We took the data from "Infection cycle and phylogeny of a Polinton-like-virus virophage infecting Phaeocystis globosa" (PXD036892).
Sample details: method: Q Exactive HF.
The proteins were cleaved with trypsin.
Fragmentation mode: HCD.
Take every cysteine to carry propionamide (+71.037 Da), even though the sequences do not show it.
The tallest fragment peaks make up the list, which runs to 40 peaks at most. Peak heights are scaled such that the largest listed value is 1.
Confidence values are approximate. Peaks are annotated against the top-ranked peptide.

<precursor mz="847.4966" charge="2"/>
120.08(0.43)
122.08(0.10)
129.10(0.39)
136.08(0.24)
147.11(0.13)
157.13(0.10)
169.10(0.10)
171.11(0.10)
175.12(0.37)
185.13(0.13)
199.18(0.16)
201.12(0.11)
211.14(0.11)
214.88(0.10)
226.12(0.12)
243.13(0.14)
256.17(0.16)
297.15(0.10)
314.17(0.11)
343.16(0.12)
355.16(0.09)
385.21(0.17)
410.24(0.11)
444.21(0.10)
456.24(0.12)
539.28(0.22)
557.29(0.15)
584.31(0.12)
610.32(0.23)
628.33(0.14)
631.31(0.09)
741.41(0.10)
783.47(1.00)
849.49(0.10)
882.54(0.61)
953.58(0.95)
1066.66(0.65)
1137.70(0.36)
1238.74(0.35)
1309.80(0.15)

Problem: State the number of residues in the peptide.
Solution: 17 amino acid residues.

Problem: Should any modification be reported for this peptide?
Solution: Modifications to report: none.

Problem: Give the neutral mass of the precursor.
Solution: The expression (m/z − 1.00728) × 2 evaluates to 1692.979 Da.

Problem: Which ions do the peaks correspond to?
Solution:
m/z 175.12: y1
m/z 783.47: y7
m/z 882.54: y8
m/z 953.58: y9
m/z 1066.66: y10
m/z 1137.70: y11
m/z 1238.74: y12
m/z 1309.80: y13
m/z 256.17: b3
m/z 385.21: b4
m/z 456.24: b5
m/z 557.29: b6
m/z 628.33: b7
m/z 741.41: b8
m/z 539.28: b6-H2O
m/z 610.32: b7-H2O
m/z 157.13: internal AI-CO
m/z 171.11: internal AV
m/z 185.13: internal AI
m/z 243.13: internal IE
m/z 314.17: internal AIE

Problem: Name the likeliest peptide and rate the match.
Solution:
  AAIEATALAVPVALVER	0.99

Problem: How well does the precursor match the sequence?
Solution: Error in ppm: +0.7 (calculated m/z 847.4960).

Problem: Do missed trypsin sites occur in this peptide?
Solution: Zero missed sites.